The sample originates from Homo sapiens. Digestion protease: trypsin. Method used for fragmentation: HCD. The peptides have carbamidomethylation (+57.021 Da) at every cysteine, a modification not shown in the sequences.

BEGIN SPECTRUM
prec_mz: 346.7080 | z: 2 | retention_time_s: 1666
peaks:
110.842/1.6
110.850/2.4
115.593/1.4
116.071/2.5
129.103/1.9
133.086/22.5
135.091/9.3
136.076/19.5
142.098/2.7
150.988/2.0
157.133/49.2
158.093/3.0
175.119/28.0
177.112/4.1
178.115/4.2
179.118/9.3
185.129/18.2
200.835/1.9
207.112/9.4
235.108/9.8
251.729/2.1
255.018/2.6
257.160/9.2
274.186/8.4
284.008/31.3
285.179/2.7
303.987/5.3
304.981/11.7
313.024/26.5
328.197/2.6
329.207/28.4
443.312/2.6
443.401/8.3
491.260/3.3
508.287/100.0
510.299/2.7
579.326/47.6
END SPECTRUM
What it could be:
  LAYAVR (fairly high)
Modifications: none
Precursor mass error: -0.4 ppm
Explained intensity: 62%
Backbone bonds with an ion: 4 of 5
Precursor neutral mass: 691.401 Da
Order not fixed by the main ion series: Y3-A4
Fragment annotation: 175.119 (y1); 274.186 (y2); 508.287 (y4); 579.326 (y5); 185.129 (b2); 158.093 (y1-NH3); 257.160 (y2-NH3); 328.197 (y3-NH3); 491.260 (y4-NH3); 157.133 (a2); 207.112 (internal AY-CO); 235.108 (internal AY); 136.076 (imm. Y)